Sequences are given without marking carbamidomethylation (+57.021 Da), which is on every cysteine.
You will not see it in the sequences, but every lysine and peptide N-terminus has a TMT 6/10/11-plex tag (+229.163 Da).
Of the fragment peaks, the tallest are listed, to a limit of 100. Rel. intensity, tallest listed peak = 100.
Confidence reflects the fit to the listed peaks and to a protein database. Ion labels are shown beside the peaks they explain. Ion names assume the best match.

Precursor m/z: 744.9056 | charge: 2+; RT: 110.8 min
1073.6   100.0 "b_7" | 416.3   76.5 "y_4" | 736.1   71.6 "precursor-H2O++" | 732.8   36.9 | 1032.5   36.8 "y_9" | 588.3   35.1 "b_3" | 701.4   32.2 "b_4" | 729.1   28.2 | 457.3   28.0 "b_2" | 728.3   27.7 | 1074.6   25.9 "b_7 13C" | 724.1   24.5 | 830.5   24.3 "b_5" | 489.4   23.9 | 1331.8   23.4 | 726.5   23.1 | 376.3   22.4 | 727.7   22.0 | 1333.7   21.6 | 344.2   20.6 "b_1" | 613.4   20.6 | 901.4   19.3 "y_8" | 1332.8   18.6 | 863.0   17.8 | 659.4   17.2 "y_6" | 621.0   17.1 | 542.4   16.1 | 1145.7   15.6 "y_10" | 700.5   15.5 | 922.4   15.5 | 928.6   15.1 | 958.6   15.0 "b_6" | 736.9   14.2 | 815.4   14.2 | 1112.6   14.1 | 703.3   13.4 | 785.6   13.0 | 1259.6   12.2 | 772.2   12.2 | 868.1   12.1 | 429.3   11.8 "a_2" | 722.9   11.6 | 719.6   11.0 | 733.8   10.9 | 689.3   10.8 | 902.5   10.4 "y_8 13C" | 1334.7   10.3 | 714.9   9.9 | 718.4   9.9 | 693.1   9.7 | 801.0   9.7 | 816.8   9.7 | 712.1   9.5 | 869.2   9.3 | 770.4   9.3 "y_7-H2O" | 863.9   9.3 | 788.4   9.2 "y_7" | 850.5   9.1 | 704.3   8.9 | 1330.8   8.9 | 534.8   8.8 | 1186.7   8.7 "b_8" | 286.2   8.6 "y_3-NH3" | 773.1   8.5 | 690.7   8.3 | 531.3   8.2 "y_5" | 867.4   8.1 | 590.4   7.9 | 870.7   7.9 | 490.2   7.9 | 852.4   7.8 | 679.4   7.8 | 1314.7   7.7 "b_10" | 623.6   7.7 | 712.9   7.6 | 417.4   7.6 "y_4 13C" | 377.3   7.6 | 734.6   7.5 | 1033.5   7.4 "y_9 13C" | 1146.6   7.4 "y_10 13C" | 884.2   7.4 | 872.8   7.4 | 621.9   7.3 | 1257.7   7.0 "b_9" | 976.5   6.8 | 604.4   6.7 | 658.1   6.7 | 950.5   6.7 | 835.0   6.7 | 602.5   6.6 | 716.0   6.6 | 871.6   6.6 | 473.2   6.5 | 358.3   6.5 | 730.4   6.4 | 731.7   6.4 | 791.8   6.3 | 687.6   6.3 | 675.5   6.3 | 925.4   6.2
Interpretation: NIMLEQDIAGR
Match confidence: high, 99%
Could also be: none
Theoretical neutral mass: 1487.7969 Da
Precursor mass error: -0.2 ppm
Share of listed intensity explained: 41%
Cleavages seen: 10 of 10
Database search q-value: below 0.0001
Taxon: Homo sapiens

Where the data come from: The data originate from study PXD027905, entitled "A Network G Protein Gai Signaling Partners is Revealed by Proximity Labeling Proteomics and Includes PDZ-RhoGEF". Source organism: Homo sapiens. The protease used was trypsin. Tandem mass spectra were obtained on Orbitrap Fusion by means of CID fragmentation. Expect fragment mass errors of up to 0.5 m/z.